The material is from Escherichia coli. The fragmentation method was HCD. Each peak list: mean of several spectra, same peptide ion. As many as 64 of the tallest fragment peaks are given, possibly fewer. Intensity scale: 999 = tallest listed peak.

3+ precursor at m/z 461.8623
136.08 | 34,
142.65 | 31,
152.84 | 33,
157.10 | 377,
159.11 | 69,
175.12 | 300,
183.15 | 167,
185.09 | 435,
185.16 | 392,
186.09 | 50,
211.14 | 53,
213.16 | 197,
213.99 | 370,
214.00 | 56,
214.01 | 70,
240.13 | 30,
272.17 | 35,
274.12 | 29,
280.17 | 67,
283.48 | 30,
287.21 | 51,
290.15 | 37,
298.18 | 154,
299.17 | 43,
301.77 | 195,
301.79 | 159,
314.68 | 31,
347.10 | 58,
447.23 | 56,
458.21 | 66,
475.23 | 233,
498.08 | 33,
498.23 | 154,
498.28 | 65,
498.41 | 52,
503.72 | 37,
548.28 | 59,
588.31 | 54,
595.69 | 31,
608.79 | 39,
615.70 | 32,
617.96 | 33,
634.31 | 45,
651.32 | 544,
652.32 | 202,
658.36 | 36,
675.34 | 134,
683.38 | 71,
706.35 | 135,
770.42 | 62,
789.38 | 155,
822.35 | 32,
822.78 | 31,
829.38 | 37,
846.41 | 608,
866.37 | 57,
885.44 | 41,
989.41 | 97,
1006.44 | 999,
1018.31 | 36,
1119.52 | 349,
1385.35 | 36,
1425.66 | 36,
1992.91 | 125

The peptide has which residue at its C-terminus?
Arginine [R].

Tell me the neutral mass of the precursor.
A neutral mass of 1382.565 Da follows from (m/z − 1.00728) × 3.

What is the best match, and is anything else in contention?
S(+79.97)PIC(+57.02)GNSIGQDR, 99%

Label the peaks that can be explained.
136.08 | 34 ?,
142.65 | 31 ?,
152.84 | 33 ?,
157.10 | 377 ?,
159.11 | 69 ?,
175.12 | 300 y1,
183.15 | 167 ?,
185.09 | 435 ?,
185.16 | 392 ?,
186.09 | 50 ?,
211.14 | 53 ?,
213.16 | 197 ?,
213.99 | 370 ?,
214.00 | 56 ?,
214.01 | 70 ?,
240.13 | 30 ?,
272.17 | 35 ?,
274.12 | 29 ?,
280.17 | 67 b3-H3PO4,
283.48 | 30 ?,
287.21 | 51 ?,
290.15 | 37 y2,
298.18 | 154 ?,
299.17 | 43 int. IGQ,
301.77 | 195 ?,
301.79 | 159 ?,
314.68 | 31 ?,
347.10 | 58 ?,
447.23 | 56 ?,
458.21 | 66 ?,
475.23 | 233 y4,
498.08 | 33 ?,
498.23 | 154 ?,
498.28 | 65 ?,
498.41 | 52 ?,
503.72 | 37 y9(2+),
548.28 | 59 ?,
588.31 | 54 y5,
595.69 | 31 ?,
608.79 | 39 y11(2+),
615.70 | 32 ?,
617.96 | 33 ?,
634.31 | 45 ?,
651.32 | 544 ?,
652.32 | 202 ?,
658.36 | 36 ?,
675.34 | 134 y6,
683.38 | 71 ?,
706.35 | 135 ?,
770.42 | 62 ?,
789.38 | 155 y7,
822.35 | 32 ?,
822.78 | 31 ?,
829.38 | 37 y8-NH3,
846.41 | 608 y8,
866.37 | 57 ?,
885.44 | 41 ?,
989.41 | 97 y9-NH3,
1006.44 | 999 y9,
1018.31 | 36 ?,
1119.52 | 349 y10,
1385.35 | 36 ?,
1425.66 | 36 ?,
1992.91 | 125 ?

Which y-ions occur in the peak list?
y1, y2, y4, y5, y6, y7, y8, y9, y10 and y11.

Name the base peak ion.
The peak at m/z 1006.44 comes from y9, that is, the last 9 residues (CGNSIGQDR), charge 1+.